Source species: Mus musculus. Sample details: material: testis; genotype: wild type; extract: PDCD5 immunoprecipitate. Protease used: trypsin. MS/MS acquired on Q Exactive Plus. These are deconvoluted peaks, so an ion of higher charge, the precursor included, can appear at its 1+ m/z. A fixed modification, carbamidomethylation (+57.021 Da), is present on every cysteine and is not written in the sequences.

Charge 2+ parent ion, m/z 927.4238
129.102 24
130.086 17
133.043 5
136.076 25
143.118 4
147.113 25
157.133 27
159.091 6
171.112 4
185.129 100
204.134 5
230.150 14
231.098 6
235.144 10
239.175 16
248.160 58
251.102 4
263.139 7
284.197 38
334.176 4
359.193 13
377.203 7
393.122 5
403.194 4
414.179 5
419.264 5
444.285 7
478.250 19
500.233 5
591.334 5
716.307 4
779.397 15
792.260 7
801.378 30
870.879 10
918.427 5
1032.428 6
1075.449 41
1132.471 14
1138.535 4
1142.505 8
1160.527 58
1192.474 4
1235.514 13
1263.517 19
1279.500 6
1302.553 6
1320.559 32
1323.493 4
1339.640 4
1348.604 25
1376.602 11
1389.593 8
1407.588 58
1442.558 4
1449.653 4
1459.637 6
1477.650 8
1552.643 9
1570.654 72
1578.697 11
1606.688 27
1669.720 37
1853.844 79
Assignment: IAVYSCPFDGMITETK + a sodium ion in place of a proton (+21.982 Da) (site open)
Confidence: fairly high, 90%
Measured neutral mass: 1852.833 Da
Peak annotations:
185.129 b2
1853.844 parent
1570.654 y13
1407.588 y12
1160.527 y10
248.160 y2
1075.449 b9
284.197 b3
1669.720 y14
1320.559 y11
1606.688 b14
157.133 a2
1348.604 a12
147.113 y1
136.076 Y immonium
129.102 y1-H2O
1263.517 b11
478.250 y4
130.086 y1-NH3
779.397 y7
1132.471 b10
230.150 y2-H2O
359.193 y3-H2O
1235.514 a11
1578.697 a14
1376.602 b12
870.879 y15++
235.144 int VY-CO
1552.643 y13-H2O
1477.650 b13
1142.505 y10-H2O
377.203 y3
263.139 int VY
231.098 int TE
1459.637 b13-H2O
1302.553 y11-H2O
918.427 parent-H2O++
591.334 y5
133.043 C(cam) immonium
1449.653 a13
334.176 int AVY
171.112 int AV
143.118 int AV-CO
251.102 int YS